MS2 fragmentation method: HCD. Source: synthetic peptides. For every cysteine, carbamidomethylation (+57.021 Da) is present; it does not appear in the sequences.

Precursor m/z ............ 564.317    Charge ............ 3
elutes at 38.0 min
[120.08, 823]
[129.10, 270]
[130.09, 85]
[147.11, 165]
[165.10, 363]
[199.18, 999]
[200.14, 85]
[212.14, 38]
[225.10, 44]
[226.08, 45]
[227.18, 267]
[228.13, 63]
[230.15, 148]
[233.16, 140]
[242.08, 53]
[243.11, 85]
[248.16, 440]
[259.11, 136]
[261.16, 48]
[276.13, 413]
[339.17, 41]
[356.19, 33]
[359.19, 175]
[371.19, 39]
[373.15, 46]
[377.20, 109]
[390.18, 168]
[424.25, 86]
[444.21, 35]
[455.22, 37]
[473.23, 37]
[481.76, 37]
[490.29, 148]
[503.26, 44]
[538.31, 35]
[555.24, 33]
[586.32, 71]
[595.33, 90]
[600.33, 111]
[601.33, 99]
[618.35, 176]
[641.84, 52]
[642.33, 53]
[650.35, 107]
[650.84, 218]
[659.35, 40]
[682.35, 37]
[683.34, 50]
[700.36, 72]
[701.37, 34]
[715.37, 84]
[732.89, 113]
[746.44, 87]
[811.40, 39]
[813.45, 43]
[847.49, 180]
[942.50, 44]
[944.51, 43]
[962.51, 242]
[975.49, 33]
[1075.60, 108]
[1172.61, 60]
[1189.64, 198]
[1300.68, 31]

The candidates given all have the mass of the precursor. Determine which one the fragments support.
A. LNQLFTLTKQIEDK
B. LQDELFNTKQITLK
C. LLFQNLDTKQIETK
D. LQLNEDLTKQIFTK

LLFQNLDTKQIETK, labeled C. The number of matched b and y ions is 5 for A, 1 for B, 18 for C and 2 for D.

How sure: confident, 99%
Peak annotations: {"a2": 199.18, "imm F": 120.08, "y2": 248.16, "int(FQ)": 276.13, "y1-18": 129.10, "b2": 227.18, "y8": 962.51, "y11-17^2+": 650.84, "y10": 1189.64, "y7": 847.49, "y5": 618.35, "y3-18": 359.19, "int(FQN)": 390.18, "y1": 147.11, "y2-18": 230.15, "y4": 490.29, "int(LF-28)": 233.16, "y12^2+": 732.89, "y5-18": 600.33, "y3": 377.20, "y9": 1075.60, "y11-18^2+": 650.35, "b10^2+": 601.33, "y10^2+": 595.33, "y6": 746.44, "y7^2+": 424.25, "int(NL-28)": 200.14, "y1-17": 130.09, "int(QN)": 243.11, "y10-18^2+": 586.32, "int(NL)": 228.13, "y10-17": 1172.61, "int(LF)": 261.16, "int(LFQN)": 503.26, "y8-18": 944.51, "y11^2+": 659.35, "int(QIE)": 371.19, "y8^2+": 481.76, "int(DTKQ)": 473.23, "y9^2+": 538.31, "int(NLDT)": 444.21, "int(QNL)": 356.19, "y11-17": 1300.68}